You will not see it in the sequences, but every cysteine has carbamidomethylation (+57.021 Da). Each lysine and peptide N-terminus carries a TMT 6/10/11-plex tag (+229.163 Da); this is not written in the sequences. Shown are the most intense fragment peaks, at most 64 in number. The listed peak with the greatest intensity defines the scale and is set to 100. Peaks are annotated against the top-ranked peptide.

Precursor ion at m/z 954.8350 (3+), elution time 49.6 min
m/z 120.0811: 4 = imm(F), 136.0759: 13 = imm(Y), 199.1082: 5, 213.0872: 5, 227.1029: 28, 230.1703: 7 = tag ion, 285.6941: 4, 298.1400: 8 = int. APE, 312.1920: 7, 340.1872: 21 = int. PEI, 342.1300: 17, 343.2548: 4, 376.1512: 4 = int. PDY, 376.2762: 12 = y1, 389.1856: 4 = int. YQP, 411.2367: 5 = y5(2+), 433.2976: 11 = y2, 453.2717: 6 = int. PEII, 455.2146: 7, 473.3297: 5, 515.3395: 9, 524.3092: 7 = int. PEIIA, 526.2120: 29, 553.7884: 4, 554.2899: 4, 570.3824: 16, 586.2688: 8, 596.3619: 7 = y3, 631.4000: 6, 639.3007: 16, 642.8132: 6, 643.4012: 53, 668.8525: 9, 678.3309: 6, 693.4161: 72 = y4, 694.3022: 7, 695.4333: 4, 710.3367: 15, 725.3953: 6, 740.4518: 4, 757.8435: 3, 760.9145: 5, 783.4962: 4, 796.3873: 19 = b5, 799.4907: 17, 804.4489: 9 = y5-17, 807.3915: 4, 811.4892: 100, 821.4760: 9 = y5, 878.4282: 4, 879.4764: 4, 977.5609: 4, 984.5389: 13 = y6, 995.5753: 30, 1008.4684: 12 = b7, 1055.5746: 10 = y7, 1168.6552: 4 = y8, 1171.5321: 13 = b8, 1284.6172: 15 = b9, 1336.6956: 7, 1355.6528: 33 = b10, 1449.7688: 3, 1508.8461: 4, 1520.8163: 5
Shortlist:
  TFCGTPDYIAPEIIAYQPYGK [0.99]
Molecular formula: C128[13C]8H202N26[15N]2O37S | Mass error: +4.1 ppm | Backbone bonds with an ion: 13 of 20 | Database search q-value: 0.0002 | Precursor neutral mass: 2861.483 Da | Residues the ladder does not order: T1-T5, P6-D7, P11-I13

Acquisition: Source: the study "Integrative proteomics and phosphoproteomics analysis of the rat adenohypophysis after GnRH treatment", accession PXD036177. This one is from Rattus norvegicus. Recorded for this sample: material: adenohypophysis; multiplexed conditions: negative control and GnRH (gonadorelin) treated. The digest was prepared with trypsin. Instrument = Q Exactive HF; fragmentation = HCD.